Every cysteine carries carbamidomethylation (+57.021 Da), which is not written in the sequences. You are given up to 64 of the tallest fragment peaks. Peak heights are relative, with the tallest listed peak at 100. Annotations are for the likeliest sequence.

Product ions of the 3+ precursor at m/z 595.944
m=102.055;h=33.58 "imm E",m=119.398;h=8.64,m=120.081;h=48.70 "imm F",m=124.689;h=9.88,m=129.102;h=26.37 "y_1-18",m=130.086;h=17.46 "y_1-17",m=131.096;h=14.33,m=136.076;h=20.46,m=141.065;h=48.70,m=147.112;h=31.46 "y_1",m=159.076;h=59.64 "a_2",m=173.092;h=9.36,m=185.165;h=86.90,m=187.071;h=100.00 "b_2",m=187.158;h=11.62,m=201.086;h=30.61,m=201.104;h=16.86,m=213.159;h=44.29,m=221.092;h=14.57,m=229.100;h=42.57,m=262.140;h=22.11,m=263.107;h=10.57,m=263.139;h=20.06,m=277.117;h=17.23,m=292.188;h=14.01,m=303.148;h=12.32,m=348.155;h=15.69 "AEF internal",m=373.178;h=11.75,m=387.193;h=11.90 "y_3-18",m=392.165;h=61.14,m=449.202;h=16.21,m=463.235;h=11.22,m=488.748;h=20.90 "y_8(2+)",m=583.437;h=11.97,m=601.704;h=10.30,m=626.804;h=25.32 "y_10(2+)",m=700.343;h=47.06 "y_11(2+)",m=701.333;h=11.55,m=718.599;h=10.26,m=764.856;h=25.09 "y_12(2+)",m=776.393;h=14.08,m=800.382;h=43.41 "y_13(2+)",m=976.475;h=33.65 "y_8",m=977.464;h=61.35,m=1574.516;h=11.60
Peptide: GEAEFFEAEKDKEEK
Probability: 0.90
Modifications: none; Molecular formula: C78H116N18O30; Calculated monoisotopic mass: 1784.8105 Da; Bond coverage: 6 of 14

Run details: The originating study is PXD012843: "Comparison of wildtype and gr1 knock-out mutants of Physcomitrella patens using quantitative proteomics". The biological material was derived from Physcomitrium patens. Sample conditions: material: protonema; treatment: high light; time: 1 h; mixed genotypes: wild type background (plastid roGFP2 sensor line) and gr1 knockout. Digestion was done with trypsin. Instrument used: Q Exactive. Fragmentation used: HCD.